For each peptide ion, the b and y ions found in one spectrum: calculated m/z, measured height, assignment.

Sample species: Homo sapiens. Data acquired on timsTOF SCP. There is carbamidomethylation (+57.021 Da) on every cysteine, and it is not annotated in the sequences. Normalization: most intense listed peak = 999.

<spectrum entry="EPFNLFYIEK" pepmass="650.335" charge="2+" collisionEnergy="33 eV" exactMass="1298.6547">
<mass_to_charge>276.155 389.239 488.214 552.303 601.298 699.371 812.455 911.430 926.498 1073.567</mass_to_charge>
<intensity>856 937 972 999 651 633 839 722 410 526</intensity>
<label>"y2" "y3" "b4" "y4" "b5" "y5" "y6" "b7" "y7" "y8"</label>
</spectrum>

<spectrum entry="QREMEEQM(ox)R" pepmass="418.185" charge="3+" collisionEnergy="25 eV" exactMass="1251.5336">
<mass_to_charge>322.154 414.210 450.213 539.718 545.250 579.255 674.293 708.298 803.335</mass_to_charge>
<intensity>999 443 423 658 918 571 382 265 61</intensity>
<label>"y2" "b3" "y3" "b8^2+" "b4" "y4" "b5" "y5" "b6"</label>
</spectrum>

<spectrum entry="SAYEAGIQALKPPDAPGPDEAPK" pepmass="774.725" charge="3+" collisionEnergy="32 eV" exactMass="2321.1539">
<mass_to_charge>244.166 322.140 405.703 444.245 451.182 522.219 566.803 579.241 595.788 659.836 692.325 713.346 716.378 721.370 751.896 810.399 815.925 820.384 872.467 881.436 882.452 891.421 900.978 936.497 1001.018 1004.487 1004.505 1082.550 1093.516 1132.600 1190.569</mass_to_charge>
<intensity>182 773 373 290 844 563 535 769 987 337 329 646 511 412 460 210 626 274 333 198 285 266 999 400 246 313 262 456 218 206 155</intensity>
<label>"y2" "b3" "y8^2+" "y4" "b4" "b5" "b11^2+" "b6" "y12^2+" "y13^2+" "b7" "y7" "y14^2+" "b14^2+" "y15^2+" "y8" "y16^2+" "b8" "y17^2+" "y9" "b18^2+" "b9" "y18^2+" "y19^2+" "y20^2+" "b20^2+" "b10" "y21^2+" "y11" "b11" "y12"</label>
</spectrum>

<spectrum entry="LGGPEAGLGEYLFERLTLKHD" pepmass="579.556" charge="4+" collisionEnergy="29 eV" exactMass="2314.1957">
<mass_to_charge>399.199 454.230 512.283 579.817 582.288 636.359 695.372 717.891 881.436 1011.558</mass_to_charge>
<intensity>706 573 585 573 420 649 350 999 700 76</intensity>
<label>"y3" "b5" "y4" "y9^2+" "b7" "y10^2+" "b8" "y11^2+" "b10" "y8"</label>
</spectrum>

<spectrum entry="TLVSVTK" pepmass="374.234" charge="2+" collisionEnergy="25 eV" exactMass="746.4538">
<mass_to_charge>248.160 314.207 347.229 434.261 500.308 533.329 646.413</mass_to_charge>
<intensity>936 615 272 699 503 999 552</intensity>
<label>"y2" "b3" "y3" "y4" "b5" "y5" "y6"</label>
</spectrum>